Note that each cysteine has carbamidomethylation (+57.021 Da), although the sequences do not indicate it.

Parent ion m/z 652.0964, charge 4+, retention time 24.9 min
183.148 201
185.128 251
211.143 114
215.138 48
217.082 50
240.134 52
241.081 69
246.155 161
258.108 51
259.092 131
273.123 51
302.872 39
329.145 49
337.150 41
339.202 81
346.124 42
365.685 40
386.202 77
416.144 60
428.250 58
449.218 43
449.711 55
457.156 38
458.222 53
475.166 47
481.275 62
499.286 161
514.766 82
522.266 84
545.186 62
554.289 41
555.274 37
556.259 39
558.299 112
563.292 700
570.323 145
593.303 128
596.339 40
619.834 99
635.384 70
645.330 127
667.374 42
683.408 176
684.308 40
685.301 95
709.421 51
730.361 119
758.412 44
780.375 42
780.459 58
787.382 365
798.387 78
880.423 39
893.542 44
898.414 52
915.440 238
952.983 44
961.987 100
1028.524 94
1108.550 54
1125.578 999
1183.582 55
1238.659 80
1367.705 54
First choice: IAAGEKIPLSQ[Deamidated]EEIPLQGHAFEAR
Assignment confidence: 0.60
Other contenders: IAAGEKIPLSQEEIPLQGHAFEAR via the M+1 peak - 0.35
Protein: Methylcrotonoyl-CoA carboxylase subunit alpha, mitochondrial (Mccc1, Q99MR8)
Location: 358-381
Taxon: Mus musculus
Observed mass: 2604.356 Da
Peak identities for the leading candidate:
| m/z | ion |
|---|---|
| 1125.578 | y10 |
| 563.292 | y10++ |
| 787.382 | y7 |
| 185.128 | b2 |
| 915.440 | y8 |
| 183.148 | int IP-CO |
| 683.408 | b7 |
| 246.155 | y2 |
| 570.323 | b6 |
| 259.092 | int Q[Deamidated]E |
| 593.303 | y5 |
| 730.361 | y6 |
| 211.143 | int IP |
| 961.987 | y17++ |
| 619.834 | b12++ |
| 685.301 | int PLSQ[Deamidated]EE |
| 1028.524 | y9 |
| 522.266 | y4 |
| 514.766 | y9++ |
| 339.202 | int PLQ |
| 1238.659 | b12 |
| 386.202 | int AGEK |
| 241.081 | int Q[Deamidated]E-H2O |
| 780.459 | b8 |
| 428.250 | int GEKI |
| 449.711 | y8-NH3++ |
| 1367.705 | b13 |
| 1108.550 | y10-NH3 |
| 458.222 | y8++ |
| 898.414 | y8-NH3 |
| 258.108 | int AGE |
| 217.082 | int SQ[Deamidated] |
| 329.145 | int AAGE |
| 475.166 | int SQ[Deamidated]EE |
| 893.542 | b9 |
| 952.983 | y17-H2O++ |
| 449.218 | y8-H2O++ |
| 346.124 | int SQ[Deamidated]E |
| 554.289 | y10-H2O++ |
| 365.685 | y6++ |
| 556.259 | int PLSQ[Deamidated]E |

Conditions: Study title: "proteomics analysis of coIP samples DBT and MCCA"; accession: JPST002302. Sample species: Mus musculus. Sample details: genotype: wild type; treatment: anti-MCCA antibody pull-down. Enzymatic digestion was performed using trypsin. Run on Q Exactive, fragmented with HCD.